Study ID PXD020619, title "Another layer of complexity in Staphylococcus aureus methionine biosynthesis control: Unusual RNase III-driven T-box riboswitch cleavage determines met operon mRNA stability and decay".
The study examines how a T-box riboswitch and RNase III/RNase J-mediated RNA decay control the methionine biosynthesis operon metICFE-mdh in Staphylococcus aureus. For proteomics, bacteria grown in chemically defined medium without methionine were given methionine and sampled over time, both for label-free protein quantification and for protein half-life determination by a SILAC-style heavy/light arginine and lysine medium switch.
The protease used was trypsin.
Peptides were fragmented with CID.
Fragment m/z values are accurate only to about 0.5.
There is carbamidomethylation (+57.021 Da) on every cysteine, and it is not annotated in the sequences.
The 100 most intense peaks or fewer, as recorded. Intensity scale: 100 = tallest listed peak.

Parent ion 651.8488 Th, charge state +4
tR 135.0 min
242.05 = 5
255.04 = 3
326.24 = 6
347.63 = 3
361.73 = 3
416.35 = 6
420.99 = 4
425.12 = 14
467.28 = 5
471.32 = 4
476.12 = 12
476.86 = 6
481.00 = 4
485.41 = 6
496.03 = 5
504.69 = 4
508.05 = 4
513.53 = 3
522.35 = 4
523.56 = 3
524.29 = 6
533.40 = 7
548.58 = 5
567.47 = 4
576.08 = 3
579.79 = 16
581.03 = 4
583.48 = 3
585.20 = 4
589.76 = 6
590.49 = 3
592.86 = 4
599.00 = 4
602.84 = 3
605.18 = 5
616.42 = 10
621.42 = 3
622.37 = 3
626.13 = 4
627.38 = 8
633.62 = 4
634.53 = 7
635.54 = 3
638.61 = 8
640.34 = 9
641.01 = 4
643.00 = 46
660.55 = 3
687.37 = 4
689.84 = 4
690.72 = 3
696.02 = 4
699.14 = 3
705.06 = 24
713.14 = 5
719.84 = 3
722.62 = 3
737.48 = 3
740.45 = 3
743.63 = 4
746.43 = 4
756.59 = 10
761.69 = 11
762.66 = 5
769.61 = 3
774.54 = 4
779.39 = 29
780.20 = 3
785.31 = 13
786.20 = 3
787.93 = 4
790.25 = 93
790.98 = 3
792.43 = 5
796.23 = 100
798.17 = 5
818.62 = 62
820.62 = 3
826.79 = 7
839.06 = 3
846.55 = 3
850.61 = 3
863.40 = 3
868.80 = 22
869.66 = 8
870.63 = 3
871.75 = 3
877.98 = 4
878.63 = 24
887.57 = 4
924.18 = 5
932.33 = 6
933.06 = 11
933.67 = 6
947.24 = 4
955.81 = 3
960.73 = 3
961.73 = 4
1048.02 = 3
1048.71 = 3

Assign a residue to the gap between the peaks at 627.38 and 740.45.
The spacing of 113.07 matches leucine or isoleucine (L/I), whose residue mass is 113.08.

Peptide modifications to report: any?
No modifications to list.

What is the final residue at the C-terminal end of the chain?
Lysine, written K.

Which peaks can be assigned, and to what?
640.34 y12^2; 705.06 y13^2; 761.69 y14^2; 790.25 y15^2; 818.62 y16^2; 579.79 y17^3; 933.06 y19^2; 796.23 y24^3; 627.38 b6; 740.45 b7; 779.39 b8-H2O; 868.80 y17^2 or b9; 780.20 b8-H2O+i

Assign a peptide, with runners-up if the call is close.
SMTGHLLGATGGIEAIFSALSIKDSK
How sure: 99%

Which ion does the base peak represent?
m/z 796.23, ion y24^3, the last 24 residues (TGHLLGATGGIEAIFSALSIKDSK), charge 3+.

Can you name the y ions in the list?
y12, y13, y14, y15, y16, y17, y19 and y24.